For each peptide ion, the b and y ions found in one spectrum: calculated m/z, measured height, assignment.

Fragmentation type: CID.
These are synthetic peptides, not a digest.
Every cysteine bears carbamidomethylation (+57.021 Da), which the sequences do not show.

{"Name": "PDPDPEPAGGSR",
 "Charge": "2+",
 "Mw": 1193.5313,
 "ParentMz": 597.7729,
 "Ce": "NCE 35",
 "data": [[982.459, 250, "y_10"], [885.406, 20, "y_9"], [770.379, 759, "y_8"], [651.262, 30, "b_6"], [549.247, 140, "y_11++"], [544.284, 110, "y_6"], [491.733, 999, "y_10++"], [443.207, 10, "y_9++"], [425.167, 260, "b_4"], [385.693, 160, "y_8++"], [337.167, 20, "y_7++"], [213.087, 160, "b_2"]]}

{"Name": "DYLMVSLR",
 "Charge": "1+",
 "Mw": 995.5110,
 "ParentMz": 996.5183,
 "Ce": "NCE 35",
 "data": [[881.491, 999, "y_7"], [718.428, 40, "y_6"], [709.323, 10, "b_6"], [622.291, 20, "b_5"], [605.344, 10, "y_5"], [523.222, 50, "b_4"], [392.182, 70, "b_3"]]}

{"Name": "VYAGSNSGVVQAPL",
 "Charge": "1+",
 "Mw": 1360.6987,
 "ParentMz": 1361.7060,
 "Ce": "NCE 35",
 "data": [[1230.611, 40, "b_13"], [1133.559, 999, "b_12"], [1099.574, 100, "y_12"], [1062.521, 190, "b_11"], [1028.537, 40, "y_11"], [934.463, 130, "b_10"], [884.484, 10, "y_9"], [835.394, 60, "b_9"], [770.441, 10, "y_8"], [736.326, 20, "b_8"]]}

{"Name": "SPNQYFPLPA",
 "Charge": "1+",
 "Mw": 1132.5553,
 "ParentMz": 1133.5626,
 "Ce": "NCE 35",
 "data": [[1046.531, 30, "y_9"], [1044.515, 110, "b_9"], [949.478, 70, "y_8"], [947.462, 999, "b_8"], [835.435, 40, "y_7"], [834.378, 50, "b_7"], [737.325, 649, "b_6"], [707.376, 30, "y_6"], [590.257, 100, "b_5"], [544.313, 160, "y_5"], [427.194, 40, "b_4"], [397.245, 30, "y_4"]]}

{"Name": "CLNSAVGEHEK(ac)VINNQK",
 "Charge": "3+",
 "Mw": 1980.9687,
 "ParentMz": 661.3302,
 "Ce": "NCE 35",
 "data": [[1014.558, 10, "y_8"], [911.476, 40, "y_16++"], [885.515, 20, "y_7"], [854.934, 999, "y_15++"], [797.913, 290, "y_14++"], [754.397, 190, "y_13++"], [718.878, 130, "y_12++"], [715.410, 30, "y_6"], [669.344, 50, "y_11++"], [645.302, 30, "b_6"], [640.833, 10, "y_10++"], [634.290, 40, "b_11++"], [616.341, 70, "y_5"], [576.312, 40, "y_9++"], [549.238, 10, "b_10++"], [546.234, 30, "b_5"], [503.257, 40, "y_4"], [475.197, 20, "b_4"], [389.214, 20, "y_3"], [388.165, 50, "b_3"], [275.171, 10, "y_2"], [274.122, 80, "b_2"]]}

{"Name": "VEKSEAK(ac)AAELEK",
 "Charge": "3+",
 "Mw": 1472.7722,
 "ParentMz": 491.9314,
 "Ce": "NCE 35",
 "data": [[1117.573, 10, "y_10"], [885.468, 20, "b_8"], [830.462, 40, "y_7"], [814.430, 70, "b_7"], [687.859, 599, "y_12++"], [664.341, 70, "b_12++"], [660.356, 999, "y_6"], [644.325, 120, "b_6"], [623.338, 989, "y_11++"], [599.819, 30, "b_11++"], [589.319, 569, "y_5"], [573.288, 60, "b_5"], [559.290, 30, "y_10++"], [543.277, 20, "b_10++"], [518.282, 160, "y_4"], [478.756, 80, "b_9++"], [451.253, 130, "y_8++"], [443.237, 290, "b_8++"], [415.735, 310, "y_7++"], [407.719, 430, "b_7++"], [389.239, 130, "y_3"], [357.213, 40, "b_3"], [330.682, 70, "y_6++"], [322.666, 30, "b_6++"], [295.163, 20, "y_5++"], [276.155, 30, "y_2"], [229.118, 190, "b_2"], [147.113, 10, "y_1"]]}